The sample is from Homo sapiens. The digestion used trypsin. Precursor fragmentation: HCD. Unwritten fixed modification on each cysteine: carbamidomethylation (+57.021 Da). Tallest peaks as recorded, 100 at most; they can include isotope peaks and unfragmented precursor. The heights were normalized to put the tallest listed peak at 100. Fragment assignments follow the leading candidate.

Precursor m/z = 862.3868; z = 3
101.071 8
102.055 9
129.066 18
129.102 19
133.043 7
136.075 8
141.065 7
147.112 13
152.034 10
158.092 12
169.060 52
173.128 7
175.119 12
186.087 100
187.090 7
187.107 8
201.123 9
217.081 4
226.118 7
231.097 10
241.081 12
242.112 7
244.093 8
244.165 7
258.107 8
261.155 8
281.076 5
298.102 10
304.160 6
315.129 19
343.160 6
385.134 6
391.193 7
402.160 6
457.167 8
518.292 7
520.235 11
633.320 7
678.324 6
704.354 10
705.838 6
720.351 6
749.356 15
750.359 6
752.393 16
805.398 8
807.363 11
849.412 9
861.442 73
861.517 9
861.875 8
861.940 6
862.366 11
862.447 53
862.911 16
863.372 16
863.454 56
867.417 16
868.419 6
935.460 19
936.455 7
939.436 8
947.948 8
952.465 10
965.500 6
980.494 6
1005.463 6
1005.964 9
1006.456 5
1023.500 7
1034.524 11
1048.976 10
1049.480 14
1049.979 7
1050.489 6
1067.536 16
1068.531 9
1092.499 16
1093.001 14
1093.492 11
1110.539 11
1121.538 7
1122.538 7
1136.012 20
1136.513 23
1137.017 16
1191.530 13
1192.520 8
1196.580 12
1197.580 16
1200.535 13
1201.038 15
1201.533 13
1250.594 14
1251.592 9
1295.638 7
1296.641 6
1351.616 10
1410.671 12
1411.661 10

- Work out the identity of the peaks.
  y1 +K 147.112 | y2 +N 261.155 | y4 +KE 518.292 | y6 +FS 752.393 | y7 +D 867.417 | y8 +I 980.494 | y9 +S 1067.536 | y10 +E 1196.580 | y11 +V 1295.638 | y12 +D 1410.671 | y12(2+) 705.838 | y16(2+) 947.948 | y17(2+) +D 1005.463 | y18(2+) +S 1048.976 | y19(2+) +S 1092.499 | y20(2+) +S 1136.012 | y21(2+) +E 1200.535 | b2 +GQ 186.087 | b3 +E 315.129 | b4 +S 402.160 | y1-H2O 129.102 | y7-H2O 849.412 | y16-NH3(2+) 939.436 | y21-H2O(2+) 1191.530 | b2-NH3 169.060 | b3-NH3 298.102 | b4-NH3 385.134 | a2 158.092 | int. SI-CO 173.128 | int. SI 201.123 | int. ES 217.081 | int. DQ 244.093 | int. QE 258.107 | int. QVD 343.160 | Imm-Q 101.071 | Imm-E 102.055 | b2 M+1 187.090 | y7 M+1 868.419 | y17(2+) M+1 1005.964 | y18(2+) M+1 1049.480 | y18(2+) M+2 1049.979 | y18(2+) M+3 1050.489 | y9 M+1 1068.531 | y19(2+) M+1 1093.001 | y20(2+) M+1 1136.513 | y20(2+) M+2 1137.017 | y10 M+1 1197.580 | y21(2+) M+1 1201.038 | y21(2+) M+2 1201.533 | y11 M+1 1296.641

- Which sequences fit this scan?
  GQESSSDQEQVDVESIDFSKENK
Match probability: 99%

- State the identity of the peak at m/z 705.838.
  m/z 705.838 is due to y12(2+), that is, the last 12 residues (DVESIDFSKENK), charge 2+.

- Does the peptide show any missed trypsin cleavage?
  Missed cleavages: 1; C-terminal to K20.